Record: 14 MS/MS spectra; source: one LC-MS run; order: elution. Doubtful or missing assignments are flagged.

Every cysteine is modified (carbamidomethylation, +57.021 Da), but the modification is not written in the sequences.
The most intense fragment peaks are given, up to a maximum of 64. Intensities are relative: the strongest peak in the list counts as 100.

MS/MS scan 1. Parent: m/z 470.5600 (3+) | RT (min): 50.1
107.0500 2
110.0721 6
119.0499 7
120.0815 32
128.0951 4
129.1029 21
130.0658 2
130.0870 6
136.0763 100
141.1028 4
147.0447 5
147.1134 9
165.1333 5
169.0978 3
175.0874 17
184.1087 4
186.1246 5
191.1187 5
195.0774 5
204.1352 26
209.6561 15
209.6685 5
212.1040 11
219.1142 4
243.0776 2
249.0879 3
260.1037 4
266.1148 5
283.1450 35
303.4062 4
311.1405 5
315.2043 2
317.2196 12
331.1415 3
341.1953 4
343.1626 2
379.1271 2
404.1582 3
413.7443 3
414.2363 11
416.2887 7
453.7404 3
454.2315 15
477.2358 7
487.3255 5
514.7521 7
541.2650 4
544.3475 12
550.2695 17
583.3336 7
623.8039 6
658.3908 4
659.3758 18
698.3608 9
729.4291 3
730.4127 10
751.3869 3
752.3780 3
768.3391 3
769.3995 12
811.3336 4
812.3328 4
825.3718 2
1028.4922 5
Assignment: YFAGW(+15.99)ADKNHGK
Conf.: 75%
Other possibilities: another sequence or form, probability 25%
Annotated peaks:
y(1) +K 147.1134
y(2) +G 204.1352
y(3) +H 341.1953
y(5) +KN 583.3336
y(6) +D 698.3608
y(7) +A 769.3995
y(9) +GW(+15.99) 1028.4922
y(9)^2+ 514.7521
y(10)^2+ +A 550.2695
y(11)^2+ +F 623.8039
b(2) +YF 311.1405
y(1)-H2O 129.1029
y(1)-NH3 130.0870
y(2)-H2O 186.1246
y(7)-H2O 751.3869
y(7)-NH3 752.3780
y(8)-H2O^2+ 477.2358
y(10)-H2O^2+ 541.2650
a(2) 283.1450
FA-CO internal 191.1187
FA internal 219.1142
GW(+15.99) internal 260.1037
AGW(+15.99) internal 331.1415
imm. H 110.0721
imm. F 120.0815
imm. Y 136.0763

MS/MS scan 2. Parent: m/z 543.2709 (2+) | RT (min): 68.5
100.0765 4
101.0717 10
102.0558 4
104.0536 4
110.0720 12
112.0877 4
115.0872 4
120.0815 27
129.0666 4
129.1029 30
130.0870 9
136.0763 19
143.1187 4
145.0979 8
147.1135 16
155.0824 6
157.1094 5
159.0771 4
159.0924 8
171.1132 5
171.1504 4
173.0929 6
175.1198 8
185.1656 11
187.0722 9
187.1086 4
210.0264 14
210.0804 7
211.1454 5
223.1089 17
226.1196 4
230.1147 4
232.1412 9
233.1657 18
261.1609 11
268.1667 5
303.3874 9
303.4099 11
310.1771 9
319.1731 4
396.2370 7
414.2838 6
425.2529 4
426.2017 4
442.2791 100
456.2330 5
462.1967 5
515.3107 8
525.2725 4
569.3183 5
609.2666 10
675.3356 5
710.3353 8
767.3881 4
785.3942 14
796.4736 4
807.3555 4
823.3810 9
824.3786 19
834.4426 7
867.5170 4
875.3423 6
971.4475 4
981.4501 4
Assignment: DALSELHSGR isolated at M+1
Conf.: 90%
Annotated peaks:
y(1) +R 175.1198
y(2) +G 232.1412
y(3) +S 319.1731
y(4) +H 456.2330
y(5) +L 569.3183
y(7) +SE 785.3942
b(2) +DA 187.0722
y(1)-H2O 157.1094
y(7)-H2O 767.3881
a(2) 159.0771
imm. E 102.0558
imm. H 110.0720
imm. R-NH3 112.0877

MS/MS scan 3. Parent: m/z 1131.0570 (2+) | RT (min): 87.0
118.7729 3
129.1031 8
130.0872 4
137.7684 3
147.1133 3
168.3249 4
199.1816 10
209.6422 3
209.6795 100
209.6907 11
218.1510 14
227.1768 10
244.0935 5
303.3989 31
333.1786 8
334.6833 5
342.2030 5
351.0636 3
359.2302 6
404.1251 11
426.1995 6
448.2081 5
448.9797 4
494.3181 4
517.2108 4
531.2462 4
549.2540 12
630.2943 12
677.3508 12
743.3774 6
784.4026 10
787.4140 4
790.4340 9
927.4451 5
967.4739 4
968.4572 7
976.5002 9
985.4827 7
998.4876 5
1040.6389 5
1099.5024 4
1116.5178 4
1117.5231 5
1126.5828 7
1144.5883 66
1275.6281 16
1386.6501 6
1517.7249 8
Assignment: IIDQCLNQMPAGEIKTDDAK isolated at M+1
Conf.: 99%
Annotated peaks:
y(1) +K 147.1133
y(2) +A 218.1510
y(3) +D 333.1786
y(4) +D 448.2081
y(5) +T 549.2540
y(6) +K 677.3508
y(7) +I 790.4340
y(9) +GE 976.5002
y(11) +PA 1144.5883
y(12) +M 1275.6281
y(14) +NQ 1517.7249
b(2) +II 227.1768
b(3) +D 342.2030
b(5) +QC 630.2943
b(6) +L 743.3774
b(8) +NQ 985.4827
b(9) +M 1116.5178
y(1)-H2O 129.1031
y(1)-NH3 130.0872
y(5)-H2O 531.2462
y(11)-H2O 1126.5828
b(8)-H2O 967.4739
b(8)-NH3 968.4572
b(9)-NH3 1099.5024
a(2) 199.1816
DQ internal 244.0935
DQC internal 404.1251
IDQC internal 517.2108
b(9) M+1 1117.5231

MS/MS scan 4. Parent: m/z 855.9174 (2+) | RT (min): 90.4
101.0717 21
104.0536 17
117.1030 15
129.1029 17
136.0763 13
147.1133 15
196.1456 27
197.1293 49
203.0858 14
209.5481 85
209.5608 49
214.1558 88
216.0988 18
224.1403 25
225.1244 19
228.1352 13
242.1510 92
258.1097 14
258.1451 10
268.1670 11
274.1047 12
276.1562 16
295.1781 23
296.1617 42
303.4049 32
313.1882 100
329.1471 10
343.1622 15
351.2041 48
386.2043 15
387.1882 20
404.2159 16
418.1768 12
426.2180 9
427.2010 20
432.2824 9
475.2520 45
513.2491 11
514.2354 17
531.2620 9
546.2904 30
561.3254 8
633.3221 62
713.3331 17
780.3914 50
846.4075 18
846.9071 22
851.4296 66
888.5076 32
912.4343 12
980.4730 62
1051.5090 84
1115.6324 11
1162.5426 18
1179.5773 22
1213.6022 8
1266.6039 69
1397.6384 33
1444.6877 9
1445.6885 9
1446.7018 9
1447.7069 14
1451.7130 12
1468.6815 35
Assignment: QLAMSQAEAFSAAQEK isolated at M+1
Conf.: 99%
Annotated peaks:
y(1) +K 147.1133
y(2) +E 276.1562
y(3) +Q 404.2159
y(4) +A 475.2520
y(5) +A 546.2904
y(6) +S 633.3221
y(7) +F 780.3914
y(8) +A 851.4296
y(8)^2+ 426.2180
y(9) +E 980.4730
y(10) +A 1051.5090
y(11) +Q 1179.5773
y(12) +S 1266.6039
y(13) +M 1397.6384
y(14) +A 1468.6815
b(2) +QL 242.1510
b(3) +A 313.1882
b(5) +MS 531.2620
y(1)-H2O 129.1029
y(2)-H2O 258.1451
y(3)-H2O 386.2043
y(3)-NH3 387.1882
y(11)-NH3 1162.5426
b(2)-H2O 224.1403
b(2)-NH3 225.1244
b(3)-H2O 295.1781
b(3)-NH3 296.1617
b(4)-NH3 427.2010
b(5)-H2O 513.2491
b(5)-NH3 514.2354
b(7)-NH3 713.3331
b(9)-H2O 912.4343
a(1) 101.0717
a(2) 214.1558
precursor-H2O^2+ 846.4075
precursor-NH3^2+ 846.9071
AM internal 203.0858
SQ internal 216.0988
QE internal 258.1097
QAE internal 329.1471
AMSQ internal 418.1768
imm. M 104.0536

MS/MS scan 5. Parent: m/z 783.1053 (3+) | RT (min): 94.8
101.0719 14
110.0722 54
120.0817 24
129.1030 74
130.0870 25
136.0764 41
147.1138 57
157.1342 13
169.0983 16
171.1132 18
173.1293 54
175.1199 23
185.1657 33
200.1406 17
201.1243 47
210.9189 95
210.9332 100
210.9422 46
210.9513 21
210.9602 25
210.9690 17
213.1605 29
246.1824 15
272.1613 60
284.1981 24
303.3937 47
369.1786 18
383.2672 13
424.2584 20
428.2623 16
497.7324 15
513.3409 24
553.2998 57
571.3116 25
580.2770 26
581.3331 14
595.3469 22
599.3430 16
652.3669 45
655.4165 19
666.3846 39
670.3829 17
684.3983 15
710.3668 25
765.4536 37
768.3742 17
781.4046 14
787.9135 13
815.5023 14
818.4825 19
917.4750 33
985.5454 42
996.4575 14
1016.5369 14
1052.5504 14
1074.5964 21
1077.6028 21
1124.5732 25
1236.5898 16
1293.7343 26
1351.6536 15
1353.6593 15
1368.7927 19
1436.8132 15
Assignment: TVAAPVAHYAAPAVAHYAAPAVVK isolated at M+2
Conf.: 90%
Annotated peaks:
y(1) +K 147.1138
y(2) +V 246.1824
y(3)^2+ +V 173.1293
y(5) +PA 513.3409
y(7) +AA 655.4165
y(8) +Y 818.4825
y(13) 1293.7343
b(2) +TV 201.1243
b(3) +A 272.1613
b(11) 1052.5504
y(1)-H2O 129.1030
y(1)-NH3 130.0870
imm. H 110.0722
imm. Y 136.0764

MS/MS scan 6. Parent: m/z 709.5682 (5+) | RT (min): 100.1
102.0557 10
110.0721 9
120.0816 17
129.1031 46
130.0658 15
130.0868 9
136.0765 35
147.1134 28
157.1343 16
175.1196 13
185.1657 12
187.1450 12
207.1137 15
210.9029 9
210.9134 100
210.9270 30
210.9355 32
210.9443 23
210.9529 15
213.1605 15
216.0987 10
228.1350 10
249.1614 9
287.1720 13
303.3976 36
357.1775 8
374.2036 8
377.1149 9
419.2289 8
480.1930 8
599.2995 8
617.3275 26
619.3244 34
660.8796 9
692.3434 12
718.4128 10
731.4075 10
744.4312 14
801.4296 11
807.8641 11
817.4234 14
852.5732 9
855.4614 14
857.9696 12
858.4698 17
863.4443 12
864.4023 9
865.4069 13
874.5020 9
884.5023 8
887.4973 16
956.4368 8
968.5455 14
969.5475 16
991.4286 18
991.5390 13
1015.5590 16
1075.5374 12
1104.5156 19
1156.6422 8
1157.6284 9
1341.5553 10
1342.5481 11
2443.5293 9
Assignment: AIYRDPFKPGKNDVIVLCDTYSADGKPTASNK isolated at M+3
Conf.: 90%
Annotated peaks:
y(1) +K 147.1134
y(4) +ASN 419.2289
y(6) +PT 617.3275
y(11) 1075.5374
y(15)^2+ 807.8641
y(16)^2+ +L 864.4023
b(5) 619.3244
b(7) +PF 863.4443
b(8) +K 991.5390
b(14)^2+ 801.4296
b(15)^2+ +I 857.9696
y(1)-H2O 129.1031
y(1)-NH3 130.0868
a(2) 157.1343
PTAS internal 357.1775
CDT internal 377.1149
imm. F 120.0816
imm. Y 136.0765
b(15)^2+ M+1 858.4698

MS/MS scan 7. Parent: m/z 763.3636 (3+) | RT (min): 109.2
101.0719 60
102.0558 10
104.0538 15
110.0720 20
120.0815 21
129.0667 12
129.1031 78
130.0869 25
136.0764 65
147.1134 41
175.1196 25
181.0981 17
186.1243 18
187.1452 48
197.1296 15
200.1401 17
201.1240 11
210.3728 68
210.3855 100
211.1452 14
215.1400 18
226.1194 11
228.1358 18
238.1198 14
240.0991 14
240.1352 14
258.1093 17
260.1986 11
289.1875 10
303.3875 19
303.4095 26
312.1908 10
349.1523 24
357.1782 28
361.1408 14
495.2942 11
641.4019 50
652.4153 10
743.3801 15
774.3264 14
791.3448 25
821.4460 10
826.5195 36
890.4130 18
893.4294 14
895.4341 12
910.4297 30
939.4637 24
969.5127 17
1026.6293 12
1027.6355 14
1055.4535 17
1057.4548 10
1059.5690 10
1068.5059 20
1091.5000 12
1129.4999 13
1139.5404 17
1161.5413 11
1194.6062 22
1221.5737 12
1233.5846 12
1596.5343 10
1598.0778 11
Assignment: QHQNPDAVEQAEYCLNEIK isolated at M+2
Conf.: 90%
Annotated peaks:
y(1) +K 147.1134
y(2) +I 260.1986
y(7) 939.4637
y(8) +E 1068.5059
y(9) +A 1139.5404
b(7) 791.3448
b(8) +V 890.4130
y(1)-H2O 129.1031
y(1)-NH3 130.0869
b(10)-H2O 1129.4999
a(1) 101.0719
VEQ internal 357.1782
imm. E 102.0558
imm. H 110.0720
imm. Y 136.0764

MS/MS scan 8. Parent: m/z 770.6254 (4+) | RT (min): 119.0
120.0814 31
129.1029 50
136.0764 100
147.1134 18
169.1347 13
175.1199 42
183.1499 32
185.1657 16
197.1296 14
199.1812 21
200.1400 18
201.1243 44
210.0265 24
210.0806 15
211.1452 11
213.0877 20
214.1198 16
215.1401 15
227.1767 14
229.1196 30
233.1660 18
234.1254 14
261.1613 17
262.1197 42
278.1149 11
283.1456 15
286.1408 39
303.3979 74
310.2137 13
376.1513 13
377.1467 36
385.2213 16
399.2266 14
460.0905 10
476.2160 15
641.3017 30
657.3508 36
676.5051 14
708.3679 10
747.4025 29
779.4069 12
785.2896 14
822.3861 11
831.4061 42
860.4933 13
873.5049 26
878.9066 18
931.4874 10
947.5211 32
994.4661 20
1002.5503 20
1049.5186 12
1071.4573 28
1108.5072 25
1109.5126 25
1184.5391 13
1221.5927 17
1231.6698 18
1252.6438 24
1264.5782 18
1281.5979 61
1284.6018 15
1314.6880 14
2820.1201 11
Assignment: KQQPYDAYNLVNFDVPIGTKGDCYDR isolated at M+3
Conf.: 90%
Annotated peaks:
y(1) +R 175.1199
y(6) 785.2896
y(9) +GTK 1071.4573
y(10) +I 1184.5391
y(11) +P 1281.5979
y(11)^2+ 641.3017
y(15)^2+ 878.9066
b(3) +KQQ 385.2213
b(7) 831.4061
b(8) +Y 994.4661
b(9) +N 1108.5072
b(10) +L 1221.5927
y(11)-NH3 1264.5782
VPI internal 310.2137
PYD internal 376.1513
NFD internal 377.1467
VNFD internal 476.2160
imm. F 120.0814
imm. Y 136.0764
b(9) M+1 1109.5126

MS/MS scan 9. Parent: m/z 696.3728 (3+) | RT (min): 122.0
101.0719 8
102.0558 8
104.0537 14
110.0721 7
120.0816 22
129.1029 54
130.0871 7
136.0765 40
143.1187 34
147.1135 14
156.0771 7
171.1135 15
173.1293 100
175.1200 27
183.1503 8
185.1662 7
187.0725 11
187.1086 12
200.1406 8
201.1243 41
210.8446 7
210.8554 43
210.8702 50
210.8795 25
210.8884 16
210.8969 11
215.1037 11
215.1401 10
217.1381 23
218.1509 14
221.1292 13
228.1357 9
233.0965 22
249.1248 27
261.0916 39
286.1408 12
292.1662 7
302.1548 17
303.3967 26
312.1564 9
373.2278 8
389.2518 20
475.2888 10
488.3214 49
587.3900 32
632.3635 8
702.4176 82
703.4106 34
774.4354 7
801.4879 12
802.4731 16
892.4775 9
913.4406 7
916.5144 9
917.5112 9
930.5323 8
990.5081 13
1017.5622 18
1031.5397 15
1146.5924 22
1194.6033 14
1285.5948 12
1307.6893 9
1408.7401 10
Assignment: SLEGYKTLYDDVDVVTIR isolated at M+1
Conf.: 90%
Annotated peaks:
y(1) +R 175.1200
y(3) +TI 389.2518
y(4) +V 488.3214
y(5) +V 587.3900
y(6) +D 702.4176
y(7) +V 801.4879
y(8) +D 916.5144
y(9) +D 1031.5397
y(10) +Y 1194.6033
y(11) +L 1307.6893
y(12) +T 1408.7401
b(2) +SL 201.1243
b(8) 892.4775
b(11) +YDD 1285.5948
b(3)-H2O 312.1564
a(2) 173.1293
imm. E 102.0558
imm. Y 136.0765
y(8) M+1 917.5112

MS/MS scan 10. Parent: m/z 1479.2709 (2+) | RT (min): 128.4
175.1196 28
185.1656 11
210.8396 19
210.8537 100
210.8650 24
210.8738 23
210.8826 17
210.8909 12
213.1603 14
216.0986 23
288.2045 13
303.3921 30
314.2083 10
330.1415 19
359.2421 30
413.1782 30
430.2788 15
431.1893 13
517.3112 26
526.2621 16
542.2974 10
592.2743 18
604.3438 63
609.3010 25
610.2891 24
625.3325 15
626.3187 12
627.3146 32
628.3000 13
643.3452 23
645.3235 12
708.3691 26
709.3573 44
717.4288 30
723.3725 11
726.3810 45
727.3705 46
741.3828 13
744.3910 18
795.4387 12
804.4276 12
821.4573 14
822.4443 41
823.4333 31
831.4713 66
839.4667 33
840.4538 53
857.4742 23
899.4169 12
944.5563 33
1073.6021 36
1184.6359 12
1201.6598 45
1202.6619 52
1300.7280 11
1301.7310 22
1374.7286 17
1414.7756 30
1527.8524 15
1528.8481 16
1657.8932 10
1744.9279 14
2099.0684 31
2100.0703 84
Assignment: VITNNTTLPEESELN(+0.98)VQELNLSSAALR isolated at M+1
Conf.: 75%
Other possibilities: VITNNTTLPEESELNVQELNLSSAALR isolated at M+2, probability 15%
Either deamidation, or the instrument picked a heavier isotope.
Annotated peaks, taking the likeliest candidate:
y(1) +R 175.1196
y(2) +L 288.2045
y(3) +A 359.2421
y(4) +A 430.2788
y(5) +S 517.3112
y(6) +S 604.3438
y(7) +L 717.4288
y(8) +N 831.4713
y(9) +L 944.5563
y(10) +E 1073.6021
y(11) +Q 1201.6598
y(12) +V 1300.7280
y(14) +LN(+0.98) 1528.8481
y(15) +E 1657.8932
y(16) +S 1744.9279
y(19) +PEE 2100.0703
b(2) +VI 213.1603
b(3) +T 314.2083
b(5) +NN 542.2974
b(6) +T 643.3452
b(7) +T 744.3910
b(8) +L 857.4742
y(11)-NH3 1184.6359
b(6)-H2O 625.3325
b(6)-NH3 626.3187
b(7)-H2O 726.3810
b(7)-NH3 727.3705
b(8)-H2O 839.4667
b(8)-NH3 840.4538
a(2) 185.1656
TN internal 216.0986
TNN internal 330.1415
TNNT internal 431.1893
y(11) M+1 1202.6619
y(12) M+1 1301.7310

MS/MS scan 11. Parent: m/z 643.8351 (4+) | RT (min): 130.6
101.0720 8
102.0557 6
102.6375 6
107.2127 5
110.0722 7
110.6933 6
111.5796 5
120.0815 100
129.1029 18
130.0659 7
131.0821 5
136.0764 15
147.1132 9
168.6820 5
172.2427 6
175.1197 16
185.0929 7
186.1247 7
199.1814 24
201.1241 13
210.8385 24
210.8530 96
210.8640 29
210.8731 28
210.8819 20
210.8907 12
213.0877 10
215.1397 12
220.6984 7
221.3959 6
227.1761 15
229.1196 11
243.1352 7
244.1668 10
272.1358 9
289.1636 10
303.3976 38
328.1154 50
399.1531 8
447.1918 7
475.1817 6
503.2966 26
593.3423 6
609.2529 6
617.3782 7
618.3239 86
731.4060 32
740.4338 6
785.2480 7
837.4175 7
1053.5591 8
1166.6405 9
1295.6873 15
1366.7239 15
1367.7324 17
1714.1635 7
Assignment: ILELRDPDTLEAPDDFIDTINR isolated at M+1
Conf.: 99%
Annotated peaks:
y(1) +R 175.1197
y(2) +N 289.1636
y(4) +TI 503.2966
y(5) +D 618.3239
y(6) +I 731.4060
b(2) +IL 227.1761
b(6) 740.4338
b(9) +PDT 1053.5591
b(10) +L 1166.6405
b(11) +E 1295.6873
b(12) +A 1366.7239
y(2)-NH3 272.1358
a(2) 199.1814
DPD internal 328.1154
APDD internal 399.1531
PDDF internal 475.1817
imm. E 102.0557
imm. F 120.0815
b(12) M+1 1367.7324

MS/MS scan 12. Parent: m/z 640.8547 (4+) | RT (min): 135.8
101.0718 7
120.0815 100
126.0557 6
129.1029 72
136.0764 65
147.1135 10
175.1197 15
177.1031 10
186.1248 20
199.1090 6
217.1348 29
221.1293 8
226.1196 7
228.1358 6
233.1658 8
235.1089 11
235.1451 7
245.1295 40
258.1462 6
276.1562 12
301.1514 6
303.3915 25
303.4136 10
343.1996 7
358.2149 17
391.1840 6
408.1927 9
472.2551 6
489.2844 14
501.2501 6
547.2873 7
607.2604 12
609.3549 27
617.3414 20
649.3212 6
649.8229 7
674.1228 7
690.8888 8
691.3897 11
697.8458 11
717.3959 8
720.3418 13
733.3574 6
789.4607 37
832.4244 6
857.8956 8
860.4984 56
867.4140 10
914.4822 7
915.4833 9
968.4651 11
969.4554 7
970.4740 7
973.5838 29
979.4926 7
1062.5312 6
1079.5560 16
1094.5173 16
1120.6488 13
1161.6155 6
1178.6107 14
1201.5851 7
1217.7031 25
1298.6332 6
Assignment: KNFVQIDSFVYPFIAGTNTIKR isolated at M+2
Conf.: 90%
Annotated peaks:
y(1) +R 175.1197
y(7) 789.4607
y(8) +A 860.4984
y(9) +I 973.5838
y(10) +F 1120.6488
y(11) +P 1217.7031
y(11)^2+ 609.3549
y(12)^2+ +Y 690.8888
b(4) 489.2844
b(5) +Q 617.3414
b(9) 1079.5560
b(2)-NH3 226.1196
b(4)-NH3 472.2551
b(8)-H2O 914.4822
b(9)-NH3 1062.5312
PF-CO internal 217.1348
VQ internal 228.1358
SF internal 235.1089
PF internal 245.1295
IAGT internal 343.1996
PFI internal 358.2149
YPF internal 408.1927
imm. Q 101.0718
imm. F 120.0815
imm. Y 136.0764
y(12)^2+ M+1 691.3897
b(8)-H2O M+1 915.4833

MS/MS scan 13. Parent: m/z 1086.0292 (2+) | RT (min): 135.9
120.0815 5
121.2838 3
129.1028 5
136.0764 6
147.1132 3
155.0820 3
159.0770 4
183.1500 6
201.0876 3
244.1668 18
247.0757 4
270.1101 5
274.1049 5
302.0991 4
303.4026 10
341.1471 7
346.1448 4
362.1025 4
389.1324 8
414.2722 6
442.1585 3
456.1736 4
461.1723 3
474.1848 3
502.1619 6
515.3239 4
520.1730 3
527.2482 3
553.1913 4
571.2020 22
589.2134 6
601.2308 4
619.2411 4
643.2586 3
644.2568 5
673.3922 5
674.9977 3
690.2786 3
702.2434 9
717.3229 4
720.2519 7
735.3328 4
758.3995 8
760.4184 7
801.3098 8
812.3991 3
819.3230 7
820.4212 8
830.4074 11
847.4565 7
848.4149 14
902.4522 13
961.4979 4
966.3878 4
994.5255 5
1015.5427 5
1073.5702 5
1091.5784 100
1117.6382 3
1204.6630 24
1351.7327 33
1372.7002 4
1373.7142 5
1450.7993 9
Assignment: EASADDMVFLPFSSGTTGLPK isolated at M+1
Conf.: 99%
Annotated peaks:
y(1) +K 147.1132
y(2) +P 244.1668
y(4) +GL 414.2722
y(5) +T 515.3239
y(7) +GT 673.3922
y(8) +S 760.4184
y(9) +S 847.4565
y(10) +F 994.5255
y(11) +P 1091.5784
y(12) +L 1204.6630
y(13) +F 1351.7327
y(14) +V 1450.7993
b(2) +EA 201.0876
b(5) +SAD 474.1848
b(6) +D 589.2134
b(7) +M 720.2519
b(8) +V 819.3230
b(9) +F 966.3878
y(1)-H2O 129.1028
y(11)-H2O 1073.5702
b(3)-H2O 270.1101
b(4)-H2O 341.1471
b(5)-H2O 456.1736
b(6)-H2O 571.2020
b(7)-H2O 702.2434
b(8)-H2O 801.3098
AS internal 159.0770
DM internal 247.0757
SAD internal 274.1049
ADD internal 302.0991
DMV internal 346.1448
DDM internal 362.1025
SADD internal 389.1324
DDMV internal 461.1723
imm. F 120.0815

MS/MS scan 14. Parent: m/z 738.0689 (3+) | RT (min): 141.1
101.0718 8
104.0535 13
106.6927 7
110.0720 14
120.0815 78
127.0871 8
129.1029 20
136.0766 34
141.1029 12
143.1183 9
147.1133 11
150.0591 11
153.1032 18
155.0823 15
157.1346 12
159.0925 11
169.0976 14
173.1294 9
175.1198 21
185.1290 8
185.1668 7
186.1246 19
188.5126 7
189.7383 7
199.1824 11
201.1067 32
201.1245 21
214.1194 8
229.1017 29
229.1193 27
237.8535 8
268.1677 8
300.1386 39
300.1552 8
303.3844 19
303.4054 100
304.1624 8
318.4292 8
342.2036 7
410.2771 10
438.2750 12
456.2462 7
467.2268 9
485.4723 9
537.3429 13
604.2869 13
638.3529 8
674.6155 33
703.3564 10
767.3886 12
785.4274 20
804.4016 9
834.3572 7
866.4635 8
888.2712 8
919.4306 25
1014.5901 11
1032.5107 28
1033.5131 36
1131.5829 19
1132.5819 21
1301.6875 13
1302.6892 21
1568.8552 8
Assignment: LDLPMAPGLGLVLDTVHYER isolated at M+3
Conf.: 99%
Annotated peaks:
y(1) +R 175.1198
y(2) +E 304.1624
y(3) +Y 467.2268
y(4) +H 604.2869
y(5) +V 703.3564
y(6) +T 804.4016
y(7) +D 919.4306
y(8) +L 1032.5107
y(9) +V 1131.5829
y(11) +GL 1301.6875
y(14) +PGL 1568.8552
b(2) +LD 229.1193
b(3) +L 342.2036
a(2) 201.1245
PGL internal 268.1677
PMA internal 300.1386
PGLGL internal 438.2750
PGLGLV internal 537.3429
imm. M 104.0535
imm. H 110.0720
imm. Y 136.0766
y(8) M+1 1033.5131
y(9) M+1 1132.5819
y(11) M+1 1302.6892

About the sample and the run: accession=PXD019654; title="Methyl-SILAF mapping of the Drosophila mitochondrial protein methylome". The sample comes from Drosophila melanogaster. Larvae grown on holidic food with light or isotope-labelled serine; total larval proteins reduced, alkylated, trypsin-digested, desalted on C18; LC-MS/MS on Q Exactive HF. The proteins had been digested by trypsin. Precursor fragmentation: HCD.